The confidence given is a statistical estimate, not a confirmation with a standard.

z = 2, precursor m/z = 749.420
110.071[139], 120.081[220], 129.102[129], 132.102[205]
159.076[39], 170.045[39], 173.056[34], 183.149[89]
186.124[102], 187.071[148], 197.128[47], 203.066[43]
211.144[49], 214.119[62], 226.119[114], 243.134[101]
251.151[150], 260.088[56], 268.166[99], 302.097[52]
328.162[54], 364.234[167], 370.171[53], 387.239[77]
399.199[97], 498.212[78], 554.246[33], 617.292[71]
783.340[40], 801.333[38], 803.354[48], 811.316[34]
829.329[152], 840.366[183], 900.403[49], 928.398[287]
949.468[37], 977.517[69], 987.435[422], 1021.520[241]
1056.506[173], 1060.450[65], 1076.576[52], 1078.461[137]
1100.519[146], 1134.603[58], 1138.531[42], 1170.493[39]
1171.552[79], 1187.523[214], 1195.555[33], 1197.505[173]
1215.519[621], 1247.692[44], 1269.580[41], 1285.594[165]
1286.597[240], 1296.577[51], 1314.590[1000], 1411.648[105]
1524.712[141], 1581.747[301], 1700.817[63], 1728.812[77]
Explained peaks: 554.246: y(4) | 1021.520: y(9) | 1134.603: y(10) +I | 1247.692: y(11) +L | 251.151: b(2) +LH | 364.234: b(3) +L | 129.102: y(1)-H2O | 110.071: immonium H
Leading candidate: LHLIPSGILYEDK [90%]
Chemical formula: C70H112N16O20 | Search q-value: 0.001
Probably co-isolated: NVNAIFGAVDYC[Carbamidomethyl]R, 2+, precursor 749.86. Ions: 214.119: b(2) | 328.162: b(3) | 399.199: b(4) | 498.212: y(3) | 840.366: y(7) | 987.435: y(8) | 1100.519: y(9) | 1171.552: y(10) | 1285.594: y(11)

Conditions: Peptides were produced with trypsin as the protease. Tandem mass spectra were obtained on Orbitrap Exploris 480.